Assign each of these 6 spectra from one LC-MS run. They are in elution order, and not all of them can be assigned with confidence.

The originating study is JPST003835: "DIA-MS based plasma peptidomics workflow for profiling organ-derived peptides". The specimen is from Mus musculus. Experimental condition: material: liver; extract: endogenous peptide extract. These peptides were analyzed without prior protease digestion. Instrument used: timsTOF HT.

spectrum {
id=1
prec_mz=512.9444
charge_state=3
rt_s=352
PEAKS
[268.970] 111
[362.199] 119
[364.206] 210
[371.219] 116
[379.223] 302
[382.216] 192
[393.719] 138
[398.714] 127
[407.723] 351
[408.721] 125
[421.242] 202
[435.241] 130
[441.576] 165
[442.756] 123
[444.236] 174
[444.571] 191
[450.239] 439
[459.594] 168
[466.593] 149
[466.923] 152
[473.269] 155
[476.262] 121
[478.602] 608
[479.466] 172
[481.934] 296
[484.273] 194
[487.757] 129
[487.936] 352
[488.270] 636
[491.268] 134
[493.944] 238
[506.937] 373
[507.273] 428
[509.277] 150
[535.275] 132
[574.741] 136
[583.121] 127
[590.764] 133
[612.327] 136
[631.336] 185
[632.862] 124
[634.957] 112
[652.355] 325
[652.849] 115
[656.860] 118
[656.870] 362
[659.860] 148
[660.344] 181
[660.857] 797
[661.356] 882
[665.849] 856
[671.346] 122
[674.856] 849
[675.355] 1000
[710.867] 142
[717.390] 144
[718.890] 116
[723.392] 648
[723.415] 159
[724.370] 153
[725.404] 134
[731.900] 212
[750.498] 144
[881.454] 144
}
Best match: SHRKFSAPRHGSLG - 90%
Bonds covered: 6 of 13
Ions assigned:
- y7, 723.392
- y7++, 362.199
- y9 +SA, 881.454
- y12++ +RKF, 656.870
- y13++ +H, 725.404
- b7++, 407.723
- b11++, 631.336
- b12++ +S, 674.856
- b7-H2O++, 398.714
- b12-H2O++, 665.849
- p-H2O+++, 506.937
- p-NH3+++, 507.273
- internal-PRHGS, 535.275
- b12++ iso1, 675.355

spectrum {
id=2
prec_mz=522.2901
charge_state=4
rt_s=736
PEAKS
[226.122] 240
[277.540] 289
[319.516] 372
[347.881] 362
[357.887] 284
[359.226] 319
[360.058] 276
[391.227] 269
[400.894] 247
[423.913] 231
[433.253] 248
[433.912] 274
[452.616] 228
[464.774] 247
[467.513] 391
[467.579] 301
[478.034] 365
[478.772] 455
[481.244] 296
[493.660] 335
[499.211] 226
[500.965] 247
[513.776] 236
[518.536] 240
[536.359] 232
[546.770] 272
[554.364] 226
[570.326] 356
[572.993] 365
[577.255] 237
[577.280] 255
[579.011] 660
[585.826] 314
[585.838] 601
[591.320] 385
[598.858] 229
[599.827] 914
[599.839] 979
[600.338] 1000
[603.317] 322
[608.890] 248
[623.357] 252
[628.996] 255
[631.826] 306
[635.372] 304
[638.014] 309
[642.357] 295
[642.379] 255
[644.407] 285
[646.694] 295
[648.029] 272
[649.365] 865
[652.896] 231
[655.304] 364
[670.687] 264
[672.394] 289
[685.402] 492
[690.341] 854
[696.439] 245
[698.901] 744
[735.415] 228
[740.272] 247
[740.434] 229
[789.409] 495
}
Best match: RAQLRHHGLEVVIKNDSN - 90%
Bonds covered: 5 of 17
Ions assigned:
- y5, 577.255
- y6 +I, 690.341
- y7 +V, 789.409
- b8++, 478.772
- b8+++, 319.516
- b10++ +LE, 599.827
- b11++ +V, 649.365
- b11+++, 433.253
- b12++ +V, 698.901
- b10-NH3++, 591.320

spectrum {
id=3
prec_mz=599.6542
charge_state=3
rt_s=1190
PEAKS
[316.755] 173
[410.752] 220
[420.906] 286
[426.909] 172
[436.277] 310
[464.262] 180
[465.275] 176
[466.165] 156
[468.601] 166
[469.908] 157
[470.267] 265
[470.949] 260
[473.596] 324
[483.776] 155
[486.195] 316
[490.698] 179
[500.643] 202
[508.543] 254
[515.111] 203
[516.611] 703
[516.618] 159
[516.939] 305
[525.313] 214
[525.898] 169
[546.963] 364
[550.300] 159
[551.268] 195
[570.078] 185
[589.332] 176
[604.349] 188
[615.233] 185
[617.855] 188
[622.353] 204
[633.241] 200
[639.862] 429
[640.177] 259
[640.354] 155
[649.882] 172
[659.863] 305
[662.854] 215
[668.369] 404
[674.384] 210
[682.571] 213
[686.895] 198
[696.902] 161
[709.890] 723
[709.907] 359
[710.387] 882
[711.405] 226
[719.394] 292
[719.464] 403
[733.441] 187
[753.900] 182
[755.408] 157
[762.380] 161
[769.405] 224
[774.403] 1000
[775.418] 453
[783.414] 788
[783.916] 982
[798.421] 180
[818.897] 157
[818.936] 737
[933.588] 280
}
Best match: AVHKAVLTIDETGTEAAA - 90%
Bonds covered: 8 of 17
Ions assigned:
- b7, 719.464
- b8++ +T, 410.752
- b9 +I, 933.588
- b11++ +DE, 589.332
- b12++ +T, 639.862
- b13++ +G, 668.369
- b15++ +TE, 783.414
- b16++ +A, 818.936
- b13-NH3++, 659.863
- b14-H2O++, 709.890
- b14-NH3++, 710.387
- b15-H2O++, 774.403
- b15++ iso1, 783.916

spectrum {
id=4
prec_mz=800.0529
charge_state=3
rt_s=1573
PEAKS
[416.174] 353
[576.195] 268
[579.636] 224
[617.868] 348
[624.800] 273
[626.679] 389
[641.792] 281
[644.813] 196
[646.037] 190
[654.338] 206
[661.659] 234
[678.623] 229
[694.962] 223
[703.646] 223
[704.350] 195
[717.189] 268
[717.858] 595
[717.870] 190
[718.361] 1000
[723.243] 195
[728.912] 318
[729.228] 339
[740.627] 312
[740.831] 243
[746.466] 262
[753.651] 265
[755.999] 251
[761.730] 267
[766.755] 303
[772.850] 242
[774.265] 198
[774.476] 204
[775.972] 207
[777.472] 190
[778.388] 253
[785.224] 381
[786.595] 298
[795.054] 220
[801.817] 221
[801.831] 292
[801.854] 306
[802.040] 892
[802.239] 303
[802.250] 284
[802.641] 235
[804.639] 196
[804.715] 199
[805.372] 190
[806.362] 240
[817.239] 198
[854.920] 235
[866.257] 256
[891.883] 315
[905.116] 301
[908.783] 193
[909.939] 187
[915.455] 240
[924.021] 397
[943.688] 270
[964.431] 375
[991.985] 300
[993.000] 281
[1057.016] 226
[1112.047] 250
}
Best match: ASEGAFKASDQREMTPERLFQ - 60%
Ions assigned:
- y11++, 717.858
- y16++, 991.985
- y18+++ +GA, 704.350
- b5, 416.174
- b10, 964.431
- b12++ +QR, 624.800
- b15++ +EMT, 805.372
- y15-NH3++, 909.939
- y11++ iso1, 718.361

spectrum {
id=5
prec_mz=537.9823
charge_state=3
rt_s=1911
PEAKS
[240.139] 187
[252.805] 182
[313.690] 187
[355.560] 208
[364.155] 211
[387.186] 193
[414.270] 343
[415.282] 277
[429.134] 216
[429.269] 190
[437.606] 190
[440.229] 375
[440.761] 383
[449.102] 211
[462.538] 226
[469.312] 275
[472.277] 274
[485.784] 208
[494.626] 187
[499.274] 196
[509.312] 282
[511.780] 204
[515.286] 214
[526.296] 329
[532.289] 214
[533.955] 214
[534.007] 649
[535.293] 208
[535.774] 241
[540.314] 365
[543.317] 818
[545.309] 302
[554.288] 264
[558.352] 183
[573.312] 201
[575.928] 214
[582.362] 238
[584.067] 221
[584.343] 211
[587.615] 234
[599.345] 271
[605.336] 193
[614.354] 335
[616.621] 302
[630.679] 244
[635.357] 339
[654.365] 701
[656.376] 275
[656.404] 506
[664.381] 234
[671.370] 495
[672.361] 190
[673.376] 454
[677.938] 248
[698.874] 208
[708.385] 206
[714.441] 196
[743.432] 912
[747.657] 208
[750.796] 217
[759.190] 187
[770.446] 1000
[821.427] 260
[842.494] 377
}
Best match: EKLGGSVVVSLEGKPL - 90%
Bonds covered: 6 of 15
Ions assigned:
- y4, 414.270
- y5 +E, 543.317
- y6 +L, 656.404
- y7 +S, 743.432
- y8 +V, 842.494
- b7, 671.370
- b8 +V, 770.446
- y5-NH3, 526.296
- y12-NH3++, 584.343
- b2-H2O, 240.139
- b6-H2O, 554.288
- internal-SLEG, 387.186

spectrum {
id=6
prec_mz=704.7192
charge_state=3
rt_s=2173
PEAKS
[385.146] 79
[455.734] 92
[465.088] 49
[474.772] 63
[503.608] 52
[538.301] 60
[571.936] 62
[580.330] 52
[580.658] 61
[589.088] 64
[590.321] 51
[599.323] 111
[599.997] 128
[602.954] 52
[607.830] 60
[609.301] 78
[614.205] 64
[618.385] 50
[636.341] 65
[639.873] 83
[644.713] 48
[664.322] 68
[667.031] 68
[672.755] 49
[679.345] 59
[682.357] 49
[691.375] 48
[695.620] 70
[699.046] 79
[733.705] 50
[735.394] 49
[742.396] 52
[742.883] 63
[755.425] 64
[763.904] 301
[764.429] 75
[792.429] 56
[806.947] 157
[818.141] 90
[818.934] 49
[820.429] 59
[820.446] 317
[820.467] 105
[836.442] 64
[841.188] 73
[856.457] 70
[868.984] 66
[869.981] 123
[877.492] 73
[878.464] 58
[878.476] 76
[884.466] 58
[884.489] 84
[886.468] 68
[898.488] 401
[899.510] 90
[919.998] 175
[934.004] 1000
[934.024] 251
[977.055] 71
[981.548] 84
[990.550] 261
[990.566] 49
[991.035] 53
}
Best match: (ac)-ASSDTQGKRVAVIGGGLVGALN - 90%
Bonds covered: 7 of 21
Ions assigned:
- b15++, 735.394
- b16++ +G, 763.904
- b17++ +L, 820.446
- b18++ +V, 869.981
- b19++ +G, 898.488
- b20++ +A, 934.004
- b21++ +L, 990.550
- b21-H2O++, 981.548
- p-NH3+++, 699.046